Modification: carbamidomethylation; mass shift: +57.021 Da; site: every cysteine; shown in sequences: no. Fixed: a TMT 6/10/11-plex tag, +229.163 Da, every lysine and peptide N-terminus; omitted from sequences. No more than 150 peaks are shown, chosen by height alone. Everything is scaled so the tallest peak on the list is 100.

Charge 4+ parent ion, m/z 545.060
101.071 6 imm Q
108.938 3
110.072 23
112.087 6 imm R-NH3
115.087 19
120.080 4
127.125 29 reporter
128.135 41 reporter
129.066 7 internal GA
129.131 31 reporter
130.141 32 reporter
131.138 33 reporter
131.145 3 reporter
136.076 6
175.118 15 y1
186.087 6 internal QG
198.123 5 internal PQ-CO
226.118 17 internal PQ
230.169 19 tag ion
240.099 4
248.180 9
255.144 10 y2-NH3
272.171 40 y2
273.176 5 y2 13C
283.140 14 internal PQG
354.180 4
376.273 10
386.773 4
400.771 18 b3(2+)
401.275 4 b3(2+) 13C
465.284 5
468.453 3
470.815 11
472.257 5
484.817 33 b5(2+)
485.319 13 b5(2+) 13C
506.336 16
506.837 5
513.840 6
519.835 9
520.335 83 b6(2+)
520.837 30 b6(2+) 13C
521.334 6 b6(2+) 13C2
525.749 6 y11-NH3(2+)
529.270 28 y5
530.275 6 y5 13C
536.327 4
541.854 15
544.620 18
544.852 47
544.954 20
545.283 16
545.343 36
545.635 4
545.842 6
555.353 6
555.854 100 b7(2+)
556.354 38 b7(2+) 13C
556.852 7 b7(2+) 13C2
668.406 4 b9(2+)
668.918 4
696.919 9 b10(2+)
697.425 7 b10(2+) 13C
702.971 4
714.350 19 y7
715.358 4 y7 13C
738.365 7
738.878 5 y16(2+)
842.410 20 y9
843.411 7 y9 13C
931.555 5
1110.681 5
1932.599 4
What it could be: {"NKVPAAAPQGAGQGAEPR": "very high"}
Molecular formula: C88[13C]8H159N27[15N]2O28 | Calculated mass: 2176.2118 Da | Backbone bonds with an ion: 11 of 17 | Protein's organism: Gallus gallus | Measured neutral mass: 2176.211 Da

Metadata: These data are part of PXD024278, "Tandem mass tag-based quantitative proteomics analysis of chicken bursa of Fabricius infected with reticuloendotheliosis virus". Source species: Gallus gallus. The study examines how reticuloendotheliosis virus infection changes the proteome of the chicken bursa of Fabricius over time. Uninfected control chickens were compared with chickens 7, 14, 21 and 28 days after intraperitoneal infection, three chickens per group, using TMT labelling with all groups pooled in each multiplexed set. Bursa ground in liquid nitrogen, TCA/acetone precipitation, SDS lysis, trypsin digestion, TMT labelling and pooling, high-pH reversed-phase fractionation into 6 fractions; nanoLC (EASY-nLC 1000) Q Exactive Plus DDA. Conditions of this sample: strain: specific-pathogen-free chicken; material: bursa of Fabricius; fraction: 8. Protease for the digest: trypsin. Setup: Q Exactive Plus, HCD.